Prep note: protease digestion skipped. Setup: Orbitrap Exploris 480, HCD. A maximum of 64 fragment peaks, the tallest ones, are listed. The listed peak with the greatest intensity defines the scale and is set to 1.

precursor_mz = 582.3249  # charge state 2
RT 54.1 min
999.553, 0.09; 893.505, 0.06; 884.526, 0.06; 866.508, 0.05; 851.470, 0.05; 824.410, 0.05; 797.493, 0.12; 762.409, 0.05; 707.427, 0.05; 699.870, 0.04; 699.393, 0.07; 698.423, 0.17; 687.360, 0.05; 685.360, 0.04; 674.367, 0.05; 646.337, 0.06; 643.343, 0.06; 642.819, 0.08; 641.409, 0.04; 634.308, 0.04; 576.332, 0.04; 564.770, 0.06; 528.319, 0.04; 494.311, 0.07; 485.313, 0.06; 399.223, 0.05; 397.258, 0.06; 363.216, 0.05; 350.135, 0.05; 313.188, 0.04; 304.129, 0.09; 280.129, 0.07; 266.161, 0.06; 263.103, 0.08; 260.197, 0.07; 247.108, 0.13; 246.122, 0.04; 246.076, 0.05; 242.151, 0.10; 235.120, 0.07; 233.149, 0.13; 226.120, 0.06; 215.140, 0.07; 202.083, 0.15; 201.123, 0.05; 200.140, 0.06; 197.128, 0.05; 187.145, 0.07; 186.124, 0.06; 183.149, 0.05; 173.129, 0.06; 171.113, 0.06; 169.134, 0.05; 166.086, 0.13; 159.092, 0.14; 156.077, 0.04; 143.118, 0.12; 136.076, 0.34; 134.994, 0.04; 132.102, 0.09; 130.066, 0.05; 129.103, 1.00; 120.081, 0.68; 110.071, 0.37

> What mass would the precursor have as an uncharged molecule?
M = (m/z − 1.00728) × 2 = 1162.635 Da.

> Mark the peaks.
{"166.086": "y1", "280.129": "y2", "851.470": "y8", "242.151": "b3", "313.188": "b4", "528.319": "b6", "641.409": "b7", "698.423": "b8", "797.493": "b9", "884.526": "b10", "263.103": "y2-NH3", "350.135": "y3-NH3", "866.508": "b10-H2O", "120.081": "imm. F"}

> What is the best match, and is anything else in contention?
AGLAKSIGVSNF, probability 99%

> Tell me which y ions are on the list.
y1, y2 and y8.